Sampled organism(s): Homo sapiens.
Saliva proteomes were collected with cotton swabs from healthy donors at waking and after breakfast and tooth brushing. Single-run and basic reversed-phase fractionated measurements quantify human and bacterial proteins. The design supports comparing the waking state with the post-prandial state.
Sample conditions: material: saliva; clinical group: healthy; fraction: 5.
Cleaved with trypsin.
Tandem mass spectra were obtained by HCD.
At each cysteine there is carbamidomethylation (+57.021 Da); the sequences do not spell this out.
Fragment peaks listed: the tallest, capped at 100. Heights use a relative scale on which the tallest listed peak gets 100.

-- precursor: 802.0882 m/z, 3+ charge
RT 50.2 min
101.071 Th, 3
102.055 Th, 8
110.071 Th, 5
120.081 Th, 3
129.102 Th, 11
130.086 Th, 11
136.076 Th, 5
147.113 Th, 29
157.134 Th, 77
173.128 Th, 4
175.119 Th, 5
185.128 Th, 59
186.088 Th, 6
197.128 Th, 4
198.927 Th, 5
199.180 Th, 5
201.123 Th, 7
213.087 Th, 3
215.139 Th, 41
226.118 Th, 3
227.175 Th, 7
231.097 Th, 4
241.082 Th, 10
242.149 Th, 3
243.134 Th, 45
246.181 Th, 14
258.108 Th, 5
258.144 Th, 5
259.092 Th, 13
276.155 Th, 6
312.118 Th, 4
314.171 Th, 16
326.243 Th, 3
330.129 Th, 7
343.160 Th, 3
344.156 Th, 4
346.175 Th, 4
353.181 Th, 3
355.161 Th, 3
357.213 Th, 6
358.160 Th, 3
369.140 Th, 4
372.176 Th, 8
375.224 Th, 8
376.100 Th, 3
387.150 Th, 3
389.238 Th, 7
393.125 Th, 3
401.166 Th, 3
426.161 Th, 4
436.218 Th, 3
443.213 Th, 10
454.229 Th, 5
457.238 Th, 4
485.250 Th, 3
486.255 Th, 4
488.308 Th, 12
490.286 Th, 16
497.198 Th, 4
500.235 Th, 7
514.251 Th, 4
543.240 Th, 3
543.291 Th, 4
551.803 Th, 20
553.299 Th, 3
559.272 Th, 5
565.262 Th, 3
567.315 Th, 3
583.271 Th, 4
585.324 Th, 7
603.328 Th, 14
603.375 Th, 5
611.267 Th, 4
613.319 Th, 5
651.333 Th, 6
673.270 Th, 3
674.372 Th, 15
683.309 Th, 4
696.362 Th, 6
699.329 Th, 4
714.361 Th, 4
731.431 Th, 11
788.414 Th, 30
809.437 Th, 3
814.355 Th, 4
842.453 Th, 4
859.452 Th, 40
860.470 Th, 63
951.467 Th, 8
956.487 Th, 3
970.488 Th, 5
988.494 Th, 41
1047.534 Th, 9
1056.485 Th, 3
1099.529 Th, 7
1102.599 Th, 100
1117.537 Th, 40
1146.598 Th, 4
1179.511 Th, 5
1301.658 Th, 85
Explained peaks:
147.113,y1 +K
246.181,y2 +V
375.224,y3 +E
488.308,y4 +L
674.372,y6 +AD
788.414,y7 +N
859.452,y8 +A
988.494,y9 +E
1117.537,y10 +E
559.272,y10^2
1301.658,y12 +AL
651.333,y12^2
185.128,b2 +LA
129.102,y1-H2O
130.086,y1-NH3
357.213,y3-H2O
585.324,y5-H2O
970.488,y9-H2O
1099.529,y10-H2O
157.134,a2
186.088,int AN
215.139,int LE-CO
231.097,int EE-CO
241.082,int EE-H2O
243.134,int LE
259.092,int EE
312.118,int EEA-H2O
314.171,int ALE
330.129,int EEA
358.160,int DLE
372.176,int LEE
443.213,int ALEE
102.055,imm. E
136.076,imm. Y
Peptide: LASYLEK(+43.01)VRALEEANADLEVK (50%); (+43.01)-LASYLEKVRALEEANADLEVK (40%)
The peaks do not settle the modification site.
Organism: Homo sapiens